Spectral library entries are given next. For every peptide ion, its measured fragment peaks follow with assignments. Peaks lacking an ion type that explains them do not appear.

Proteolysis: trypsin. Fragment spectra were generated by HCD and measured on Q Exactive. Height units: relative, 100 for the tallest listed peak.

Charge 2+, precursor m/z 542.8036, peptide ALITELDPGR
86.10 95 imm(L/I)
102.06 3 imm(E)
155.08 3 internal-PG
157.13 39 a2
175.12 7 y1
185.13 54 b2
187.14 8 internal-IT-CO
197.13 6 internal-IT-H2O
215.14 14 internal-IT
231.10 6 internal-TE
298.21 8 b3
312.17 4 y3-NH3
326.17 4 internal-LDP
329.19 100 y3
344.18 4 internal-ITE
394.20 3 y7²⁺
399.26 5 b4
441.74 6 y8-H2O²⁺
444.22 11 y4
510.29 3 b5-H2O
557.30 20 y5
686.34 21 y6
787.39 62 y7
900.47 19 y8
Confidence: 99%